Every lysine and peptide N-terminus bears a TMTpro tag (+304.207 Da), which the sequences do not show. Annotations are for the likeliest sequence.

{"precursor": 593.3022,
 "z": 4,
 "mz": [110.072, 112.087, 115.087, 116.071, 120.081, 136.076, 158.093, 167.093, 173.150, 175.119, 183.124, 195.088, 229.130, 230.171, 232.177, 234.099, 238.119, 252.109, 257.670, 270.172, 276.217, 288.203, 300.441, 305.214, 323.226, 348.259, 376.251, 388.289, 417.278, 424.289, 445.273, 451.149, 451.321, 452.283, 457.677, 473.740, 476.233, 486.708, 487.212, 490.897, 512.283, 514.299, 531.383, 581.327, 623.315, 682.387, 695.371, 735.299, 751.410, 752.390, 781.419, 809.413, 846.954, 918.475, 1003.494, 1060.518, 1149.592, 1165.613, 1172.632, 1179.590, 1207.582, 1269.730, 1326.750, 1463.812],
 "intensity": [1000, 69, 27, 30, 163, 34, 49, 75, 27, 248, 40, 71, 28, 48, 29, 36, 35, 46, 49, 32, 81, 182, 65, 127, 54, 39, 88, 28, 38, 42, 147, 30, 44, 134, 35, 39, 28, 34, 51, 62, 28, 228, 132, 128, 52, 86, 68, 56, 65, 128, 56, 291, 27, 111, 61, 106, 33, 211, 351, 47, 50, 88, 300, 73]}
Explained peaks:
  110.072 H immonium
  112.087 R-NH3 immonium
  120.081 F immonium
  158.093 y1-NH3
  167.093 int(GH-CO)
  175.119 y1
  195.088 int(GH)
  252.109 int(GGH)
  305.214 whole tag
  424.289 a1
  452.283 b1
  473.740 b6++
  581.327 b2
  695.371 b3
  752.390 b4
  781.419 a5
  809.413 b5
  1003.494 b7
  1060.518 b8
  1179.590 a9
  1207.582 b9
  1269.730 y8-H3PO4
  1326.750 y9-H3PO4
  1463.812 y10-H3PO4
Interpretation: FENGGHGGFLES(+79.97)FKR
Est. probability: 99%
Modifications: phosphorylation on S12 | Chemical formula: C92[13C]14H159N24[15N]4O31P | Monoisotopic mass: 2369.1815 Da | Cleavages seen: 10 of 14 | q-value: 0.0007 | Source protein: Rap1 GTPase-activating protein 2 (RAP1GAP2, Q684P5) | Location: 485-499 | Organism: Homo sapiens | Neutral mass: 2369.180 Da | Stretches of unproven order: L10-K14

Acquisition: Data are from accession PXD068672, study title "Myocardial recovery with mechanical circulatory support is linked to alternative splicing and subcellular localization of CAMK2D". Material from Homo sapiens was analysed. Sample conditions: material: left ventricular myocardium. The proteins had been digested by trypsin. The peptides were measured on Q Exactive HF-X. Peaks come from MaxQuant's processed lists, in which most multiply charged fragments are given as 1+.